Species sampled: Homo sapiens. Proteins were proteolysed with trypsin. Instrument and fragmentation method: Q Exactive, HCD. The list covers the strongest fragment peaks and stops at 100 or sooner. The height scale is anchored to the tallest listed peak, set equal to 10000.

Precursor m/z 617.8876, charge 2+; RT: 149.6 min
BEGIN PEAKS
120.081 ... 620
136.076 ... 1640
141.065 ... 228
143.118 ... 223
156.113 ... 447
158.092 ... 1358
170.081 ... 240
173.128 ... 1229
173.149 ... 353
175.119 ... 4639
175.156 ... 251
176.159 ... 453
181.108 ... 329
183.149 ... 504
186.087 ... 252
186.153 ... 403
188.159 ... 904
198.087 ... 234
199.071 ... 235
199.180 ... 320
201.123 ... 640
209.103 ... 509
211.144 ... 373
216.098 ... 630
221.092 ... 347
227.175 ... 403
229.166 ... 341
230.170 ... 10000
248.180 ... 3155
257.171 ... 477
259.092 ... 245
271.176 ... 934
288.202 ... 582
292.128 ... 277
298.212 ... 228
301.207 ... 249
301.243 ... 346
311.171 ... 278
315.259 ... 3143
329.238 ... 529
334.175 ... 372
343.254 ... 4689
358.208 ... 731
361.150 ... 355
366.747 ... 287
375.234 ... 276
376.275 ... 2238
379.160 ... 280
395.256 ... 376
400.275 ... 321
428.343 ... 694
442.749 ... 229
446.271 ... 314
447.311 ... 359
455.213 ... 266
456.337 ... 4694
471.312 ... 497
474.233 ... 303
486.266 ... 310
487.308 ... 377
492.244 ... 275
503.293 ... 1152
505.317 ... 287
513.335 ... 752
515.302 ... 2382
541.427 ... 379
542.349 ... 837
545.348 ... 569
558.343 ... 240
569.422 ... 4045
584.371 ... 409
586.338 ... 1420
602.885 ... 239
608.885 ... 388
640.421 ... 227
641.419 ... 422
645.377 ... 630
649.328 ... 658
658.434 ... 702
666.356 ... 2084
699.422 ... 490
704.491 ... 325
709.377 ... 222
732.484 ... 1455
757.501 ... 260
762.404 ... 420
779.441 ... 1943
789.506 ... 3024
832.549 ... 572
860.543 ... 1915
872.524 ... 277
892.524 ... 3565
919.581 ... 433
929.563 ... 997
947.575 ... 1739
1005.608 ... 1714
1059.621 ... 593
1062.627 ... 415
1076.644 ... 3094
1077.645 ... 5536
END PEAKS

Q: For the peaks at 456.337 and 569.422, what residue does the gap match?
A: That is a gap of 113.085, so it matches leucine or isoleucine (L/I) (residue mass 113.084).

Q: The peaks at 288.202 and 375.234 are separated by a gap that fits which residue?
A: The interval measures 87.032 and matches serine (S), residue mass 87.032.

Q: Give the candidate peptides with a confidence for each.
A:
* (+229.16)-LLIYGASIR [secure]

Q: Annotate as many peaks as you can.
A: 175.119 is y1, 288.202 is y2, 375.234 is y3, 446.271 is y4, 503.293 is y5, 666.356 is y6, 779.441 is y7, 892.524 is y8, 343.254 is b1, 456.337 is b2, 569.422 is b3, 732.484 is b4, 789.506 is b5, 860.543 is b6, 947.575 is b7, 158.092 is y1-NH3, 271.176 is y2-NH3, 358.208 is y3-NH3, 486.266 is y5-NH3, 649.328 is y6-NH3, 929.563 is b7-H2O, 315.259 is a1, 428.343 is a2, 541.427 is a3, 704.491 is a4, 832.549 is a6, 919.581 is a7, 608.885 is parent-H2O++, 173.128 is int(SI-CO), 198.087 is int(GAS-H2O), 199.180 is int(LI-CO), 201.123 is int(SI), 216.098 is int(GAS), 221.092 is int(YG), 227.175 is int(LI), 292.128 is int(YGA), 334.175 is int(IYG), 379.160 is int(YGAS), 136.076 is imm. Y, 230.170 is cleaved tag